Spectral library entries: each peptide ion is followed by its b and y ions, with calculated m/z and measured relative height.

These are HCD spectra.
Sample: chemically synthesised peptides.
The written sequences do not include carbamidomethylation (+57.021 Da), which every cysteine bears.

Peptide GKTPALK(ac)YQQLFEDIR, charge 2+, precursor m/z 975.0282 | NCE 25
[175.12,100] [y1]
[186.12,120] [b2]
[287.17,130] [b3]
[288.20,669] [y2]
[403.23,110] [y3]
[455.26,40] [b5]
[532.27,110] [y4]
[568.35,40] [b6]
[679.34,110] [y5]
[738.45,90] [b7]
[792.43,100] [y6]
[831.95,999] [y13++]
[882.47,340] [y14++]
[901.51,80] [b8]
[920.48,120] [y7]
[1048.54,170] [y8]
[1157.63,40] [b10]
[1211.61,350] [y9]
[1381.71,160] [y10]
[1494.80,110] [y11]
[1546.83,40] [b13]
[1661.85,150] [b14]
[1662.89,330] [y13]

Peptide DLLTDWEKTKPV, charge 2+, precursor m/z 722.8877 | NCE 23
[215.14,999] [y2]
[229.12,170] [b2]
[342.20,120] [b3]
[343.23,50] [y3]
[443.25,70] [b4]
[444.28,40] [y4]
[501.77,20] [y8++]
[552.29,130] [y9++]
[558.28,50] [b5]
[572.38,60] [y5]
[608.83,220] [y10++]
[615.82,60] [b10++]
[664.35,100] [b11++]
[665.37,90] [y11++]
[701.42,60] [y6]
[744.36,40] [b6]
[873.40,60] [b7]
[887.50,100] [y7]
[1001.49,30] [b8]
[1002.53,120] [y8]
[1102.54,120] [b9]
[1103.57,220] [y9]
[1216.66,40] [y10]
[1230.64,719] [b10]

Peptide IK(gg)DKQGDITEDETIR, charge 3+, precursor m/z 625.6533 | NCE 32
[175.12,190] [y1]
[288.20,60] [y2]
[389.25,170] [y3]
[432.21,30] [y7++]
[450.23,110] [b7++]
[518.29,330] [y4]
[599.35,60] [b4]
[633.32,659] [y5]
[727.41,60] [b5]
[762.36,649] [y6]
[784.43,30] [b6]
[863.41,999] [y7]
[881.43,90] [y14++]
[899.46,410] [b7]
[976.49,150] [y8]
[1012.54,100] [b8]
[1091.52,60] [y9]
[1148.54,100] [y10]
[1276.60,30] [y11]

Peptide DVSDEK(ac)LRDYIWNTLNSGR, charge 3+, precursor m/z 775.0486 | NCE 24
[215.10,260] [b2]
[232.14,20] [y2]
[302.13,60] [b3]
[319.17,50] [y3]
[381.20,20] [y7++]
[417.16,20] [b4]
[433.22,200] [y4]
[474.24,150] [y8++]
[493.25,20] [b8++]
[530.78,20] [y9++]
[546.20,20] [b5]
[546.30,260] [y5]
[550.76,80] [b9++]
[632.30,130] [b10++]
[647.35,310] [y6]
[688.84,100] [b11++]
[716.31,30] [b6]
[747.88,120] [y12++]
[761.39,559] [y7]
[781.88,100] [b12++]
[804.42,110] [y13++]
[829.39,30] [b7]
[838.90,40] [b13++]
[889.47,160] [y14++]
[945.97,20] [b15++]
[947.47,589] [y8]
[953.99,120] [y15++]
[985.49,30] [b8]
[1002.99,40] [b16++]
[1011.51,190] [y16++]
[1046.50,190] [b17++]
[1055.02,999] [y17++]
[1060.55,80] [y9]
[1100.52,110] [b9]
[1223.62,10] [y10]
[1263.59,220] [b10]
[1338.64,20] [y11]
[1376.67,360] [b11]
[1562.75,40] [b12]

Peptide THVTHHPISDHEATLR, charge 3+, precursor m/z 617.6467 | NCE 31
[175.12,80] [y1]
[239.11,999] [b2]
[288.20,10] [y2]
[338.18,440] [b3]
[357.18,150] [b6++]
[363.70,140] [y6++]
[389.25,20] [y3]
[405.70,50] [b7++]
[421.21,60] [y7++]
[439.23,70] [b4]
[460.29,140] [y4]
[462.25,80] [b8++]
[464.73,100] [y8++]
[505.76,20] [b9++]
[521.27,40] [y9++]
[563.28,100] [b10++]
[569.80,829] [y10++]
[576.29,150] [b5]
[589.33,130] [y5]
[631.80,40] [b11++]
[638.33,310] [y11++]
[696.33,60] [b12++]
[706.86,100] [y12++]
[713.35,230] [b6]
[726.39,230] [y6]
[731.84,20] [b13++]
[757.38,310] [y13++]
[806.91,609] [y14++]
[841.42,60] [y7]
[928.45,250] [y8]
[1041.53,50] [y9]
[1125.54,30] [b10]
[1138.59,460] [y10]
[1275.64,40] [y11]

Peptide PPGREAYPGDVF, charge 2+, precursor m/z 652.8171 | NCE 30
[166.09,90] [y1]
[265.15,60] [y2]
[386.19,30] [b7++]
[434.72,20] [b8++]
[463.23,20] [b9++]
[520.74,999] [b10++]
[534.26,140] [y5]
[537.28,10] [b5]
[570.28,210] [b11++]
[604.29,50] [y11++]
[608.32,40] [b6]
[697.32,10] [y6]
[771.38,220] [b7]
[925.45,20] [b9]
[1040.48,210] [b10]
[1110.52,20] [y10]
[1139.55,40] [b11]
[1207.57,100] [y11]

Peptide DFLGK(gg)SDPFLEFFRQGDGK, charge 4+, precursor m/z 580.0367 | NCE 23
[204.13,50] [y2]
[263.10,380] [b2]
[338.18,10] [b5++]
[376.19,110] [b3]
[381.69,10] [b6++]
[399.54,30] [y10+++]
[439.21,60] [b7++]
[477.74,40] [y8++]
[480.91,430] [y12+++]
[487.73,30] [b8++]
[519.26,40] [y13+++]
[542.26,160] [y9++]
[598.81,250] [y10++]
[628.98,90] [y15+++]
[647.99,679] [y16+++]
[667.00,30] [b16+++]
[672.34,120] [y11++]
[675.35,30] [b5]
[685.68,999] [y17+++]
[720.87,470] [y12++]
[762.38,20] [b6]
[778.38,40] [y13++]
[821.90,140] [y14++]
[877.41,120] [b7]
[1121.53,20] [b9]